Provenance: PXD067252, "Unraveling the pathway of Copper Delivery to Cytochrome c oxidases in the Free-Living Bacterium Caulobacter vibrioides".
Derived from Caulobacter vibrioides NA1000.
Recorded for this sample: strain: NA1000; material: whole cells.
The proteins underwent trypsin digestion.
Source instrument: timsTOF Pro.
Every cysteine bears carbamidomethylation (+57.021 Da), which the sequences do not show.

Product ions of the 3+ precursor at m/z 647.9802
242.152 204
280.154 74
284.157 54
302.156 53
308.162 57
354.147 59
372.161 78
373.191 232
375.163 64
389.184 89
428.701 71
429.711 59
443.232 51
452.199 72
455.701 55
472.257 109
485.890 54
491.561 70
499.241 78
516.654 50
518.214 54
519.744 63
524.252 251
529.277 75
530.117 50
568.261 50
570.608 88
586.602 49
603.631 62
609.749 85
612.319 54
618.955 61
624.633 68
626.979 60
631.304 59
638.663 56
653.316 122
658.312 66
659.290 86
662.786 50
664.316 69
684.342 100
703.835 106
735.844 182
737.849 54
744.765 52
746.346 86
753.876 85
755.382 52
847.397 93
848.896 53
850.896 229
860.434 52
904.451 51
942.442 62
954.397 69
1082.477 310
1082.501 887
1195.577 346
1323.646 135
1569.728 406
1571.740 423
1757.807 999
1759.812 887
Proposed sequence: ALGMVM(+15.99)QLPEGDRYSMK
Confidence in the match: 0.99
Monoisotopic mass: 1940.9158 Da
Bond coverage: 9 of 16
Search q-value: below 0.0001
Organism: Caulobacter vibrioides
Neutral mass: 1940.919 Da
Residues the ladder does not order: A1-L2, P9-E10, G11-D12, R13-K17
Annotated peaks: 242.15 is b3, 302.16 is internal-LGM, 373.19 is b4, 389.18 is internal-M(+15.99)QL, 428.70 is y7^2, 472.26 is b5, 586.60 is y15^3, 653.32 is y11-H2O^2, 684.34 is y5, 735.84 is y12^2, 850.90 is y14^2, 860.43 is b8, 1082.50 is y9, 1195.58 is y10, 1323.65 is y11, 1569.73 is y13, 1757.81 is y15